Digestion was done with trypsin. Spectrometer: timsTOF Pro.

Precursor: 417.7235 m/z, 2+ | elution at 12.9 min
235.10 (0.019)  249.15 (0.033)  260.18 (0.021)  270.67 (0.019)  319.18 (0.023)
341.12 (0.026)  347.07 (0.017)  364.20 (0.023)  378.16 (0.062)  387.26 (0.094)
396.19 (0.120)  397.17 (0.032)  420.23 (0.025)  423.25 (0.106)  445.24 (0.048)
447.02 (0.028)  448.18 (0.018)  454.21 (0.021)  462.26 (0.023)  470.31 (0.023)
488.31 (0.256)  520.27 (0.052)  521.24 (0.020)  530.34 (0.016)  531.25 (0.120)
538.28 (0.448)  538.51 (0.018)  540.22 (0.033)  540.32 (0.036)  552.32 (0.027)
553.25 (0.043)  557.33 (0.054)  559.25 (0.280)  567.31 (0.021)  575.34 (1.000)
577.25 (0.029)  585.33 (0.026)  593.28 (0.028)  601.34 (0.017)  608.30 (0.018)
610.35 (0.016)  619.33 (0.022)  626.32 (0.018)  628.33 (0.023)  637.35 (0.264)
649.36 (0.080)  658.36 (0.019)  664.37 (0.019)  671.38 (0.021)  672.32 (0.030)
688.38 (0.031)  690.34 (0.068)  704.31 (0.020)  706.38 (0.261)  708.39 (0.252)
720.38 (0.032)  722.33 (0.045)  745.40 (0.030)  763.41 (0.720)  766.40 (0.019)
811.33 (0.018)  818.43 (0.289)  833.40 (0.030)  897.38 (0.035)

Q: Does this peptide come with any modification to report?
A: None.

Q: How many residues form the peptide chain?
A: Peptide length = 8 residues.

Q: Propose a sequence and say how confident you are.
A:
* AGMSTIVR, 99%

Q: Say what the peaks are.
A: y5+ at 575.34, y7+ at 763.41, y6+ at 706.38, y4+ at 488.31, y5-H2O+ at 557.33, y6-H2O+ at 688.38, y7-H2O+ at 745.40, y4-H2O+ at 470.31, b5+ at 448.18

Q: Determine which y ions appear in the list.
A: y4, y5, y6 and y7.

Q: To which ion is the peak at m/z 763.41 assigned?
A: That's y7+ at m/z 763.41, in other words the last 7 residues (GMSTIVR), charge 1+.